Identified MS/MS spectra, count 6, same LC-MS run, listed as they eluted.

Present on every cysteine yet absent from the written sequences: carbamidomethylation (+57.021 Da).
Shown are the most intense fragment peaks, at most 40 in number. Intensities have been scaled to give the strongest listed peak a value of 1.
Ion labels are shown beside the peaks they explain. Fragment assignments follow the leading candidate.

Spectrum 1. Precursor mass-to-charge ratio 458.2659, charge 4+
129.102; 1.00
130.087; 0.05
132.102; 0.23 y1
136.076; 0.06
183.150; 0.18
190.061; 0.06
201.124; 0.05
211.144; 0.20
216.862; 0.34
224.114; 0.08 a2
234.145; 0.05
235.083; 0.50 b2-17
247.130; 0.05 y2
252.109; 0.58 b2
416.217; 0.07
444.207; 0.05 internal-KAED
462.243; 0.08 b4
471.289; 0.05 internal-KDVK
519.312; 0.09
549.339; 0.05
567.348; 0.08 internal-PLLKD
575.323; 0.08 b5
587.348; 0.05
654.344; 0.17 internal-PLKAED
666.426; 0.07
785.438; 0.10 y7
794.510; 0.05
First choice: NHPLLKDVKPLKAEDL
Chance of being right: 90%
Close rivals: none

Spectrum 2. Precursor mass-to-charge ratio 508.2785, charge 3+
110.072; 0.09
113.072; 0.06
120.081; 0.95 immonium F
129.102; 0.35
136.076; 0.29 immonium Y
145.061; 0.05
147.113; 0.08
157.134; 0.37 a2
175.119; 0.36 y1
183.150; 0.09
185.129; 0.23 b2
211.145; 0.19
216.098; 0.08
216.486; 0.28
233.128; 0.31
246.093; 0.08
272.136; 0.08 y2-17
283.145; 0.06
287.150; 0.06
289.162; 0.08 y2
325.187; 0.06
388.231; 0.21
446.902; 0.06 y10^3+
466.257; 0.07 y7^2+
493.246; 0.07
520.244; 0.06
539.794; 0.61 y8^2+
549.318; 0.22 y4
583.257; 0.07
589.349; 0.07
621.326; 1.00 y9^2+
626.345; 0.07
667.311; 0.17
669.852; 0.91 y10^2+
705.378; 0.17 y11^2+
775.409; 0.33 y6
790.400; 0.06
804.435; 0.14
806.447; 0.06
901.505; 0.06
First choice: IAPYFRPEFLNR
Chance of being right: 99%
Close rivals: none
Source protein: ATP-dependent Clp protease ATP-binding subunit (IGS65_003420, A0AAX1K4C1); Position in protein: 590-601

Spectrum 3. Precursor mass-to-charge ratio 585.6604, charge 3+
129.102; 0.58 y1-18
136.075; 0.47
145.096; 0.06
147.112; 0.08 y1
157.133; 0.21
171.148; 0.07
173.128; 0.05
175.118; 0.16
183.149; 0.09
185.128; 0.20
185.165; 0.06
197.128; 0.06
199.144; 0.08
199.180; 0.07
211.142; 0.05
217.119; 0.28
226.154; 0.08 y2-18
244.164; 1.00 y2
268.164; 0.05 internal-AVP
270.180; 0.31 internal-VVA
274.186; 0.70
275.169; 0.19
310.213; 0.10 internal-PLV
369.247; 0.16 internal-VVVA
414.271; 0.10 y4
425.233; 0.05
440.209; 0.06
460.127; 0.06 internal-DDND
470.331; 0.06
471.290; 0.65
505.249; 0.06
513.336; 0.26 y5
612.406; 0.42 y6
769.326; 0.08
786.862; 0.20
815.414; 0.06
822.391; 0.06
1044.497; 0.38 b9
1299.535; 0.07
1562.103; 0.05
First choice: KFPLVDDNDVVVAVPK
Chance of being right: 90%
Close rivals: none
Source protein: Cystathionine gamma-synthase (IGS65_000130, A0AAX1K2R8); Position in protein: 6-21

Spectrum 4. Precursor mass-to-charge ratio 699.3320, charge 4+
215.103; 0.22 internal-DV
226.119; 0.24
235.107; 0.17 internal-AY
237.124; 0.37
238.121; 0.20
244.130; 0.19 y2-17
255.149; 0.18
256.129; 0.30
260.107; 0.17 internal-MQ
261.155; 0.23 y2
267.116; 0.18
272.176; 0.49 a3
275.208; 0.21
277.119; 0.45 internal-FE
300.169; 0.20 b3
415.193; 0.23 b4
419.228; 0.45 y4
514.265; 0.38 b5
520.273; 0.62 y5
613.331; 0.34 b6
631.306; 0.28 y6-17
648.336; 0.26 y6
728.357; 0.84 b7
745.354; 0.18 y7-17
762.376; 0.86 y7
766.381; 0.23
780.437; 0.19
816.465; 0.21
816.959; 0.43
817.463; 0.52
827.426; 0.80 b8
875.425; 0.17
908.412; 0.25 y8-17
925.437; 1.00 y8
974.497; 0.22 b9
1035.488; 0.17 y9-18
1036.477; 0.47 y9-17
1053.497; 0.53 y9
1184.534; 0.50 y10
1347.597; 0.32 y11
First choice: GNKDVVDVFEATTAYMQYNQTGTNK
Chance of being right: 99%
Close rivals: none
Source protein: Peptide ABC transporter substrate-binding protein (IGS65_006550, A0AAX1K1D8); Position in protein: 286-310

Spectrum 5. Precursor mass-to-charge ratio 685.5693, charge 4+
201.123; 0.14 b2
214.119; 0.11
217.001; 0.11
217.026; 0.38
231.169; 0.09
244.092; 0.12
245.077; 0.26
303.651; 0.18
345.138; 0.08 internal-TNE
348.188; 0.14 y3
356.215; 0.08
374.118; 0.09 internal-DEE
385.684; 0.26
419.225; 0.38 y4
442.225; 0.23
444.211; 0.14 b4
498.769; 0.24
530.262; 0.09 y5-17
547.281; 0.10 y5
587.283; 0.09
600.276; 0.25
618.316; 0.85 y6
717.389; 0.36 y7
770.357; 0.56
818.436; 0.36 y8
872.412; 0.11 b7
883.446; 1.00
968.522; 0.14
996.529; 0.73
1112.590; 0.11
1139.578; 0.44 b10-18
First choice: VTNEIEWLTADEEDEFTVAQANSK
Chance of being right: 90%
Close rivals: none
Source protein: DNA-directed RNA polymerase subunit beta (rpoB, Q8DS46); Position in protein: 561-584

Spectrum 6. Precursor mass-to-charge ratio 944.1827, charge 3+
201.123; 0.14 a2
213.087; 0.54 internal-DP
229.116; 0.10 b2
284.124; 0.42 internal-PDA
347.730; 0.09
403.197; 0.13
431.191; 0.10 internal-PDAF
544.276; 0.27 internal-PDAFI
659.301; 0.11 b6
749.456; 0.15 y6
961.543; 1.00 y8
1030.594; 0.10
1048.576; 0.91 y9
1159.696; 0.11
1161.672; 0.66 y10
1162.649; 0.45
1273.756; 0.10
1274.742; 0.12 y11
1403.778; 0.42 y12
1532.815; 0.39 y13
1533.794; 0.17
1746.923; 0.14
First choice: LDPDAFISILNVEEIISPDFIVSKR
Chance of being right: 90%
Close rivals: none
Source protein: YitT family protein (IGS65_007270, A0AAX1K177); Position in protein: 261-285

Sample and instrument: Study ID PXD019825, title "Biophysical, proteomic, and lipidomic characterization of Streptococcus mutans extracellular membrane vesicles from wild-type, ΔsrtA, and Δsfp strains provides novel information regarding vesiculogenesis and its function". Organism: Streptococcus mutans serotype C. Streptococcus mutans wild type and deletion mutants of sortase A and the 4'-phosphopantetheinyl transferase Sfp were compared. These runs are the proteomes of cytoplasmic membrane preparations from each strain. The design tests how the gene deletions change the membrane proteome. Sample details: material: cytoplasmic membrane; medium: Terleckyj defined medium; genotype: srtA deletion. The digestion used trypsin. What were the spectra measured on? Q Exactive HF.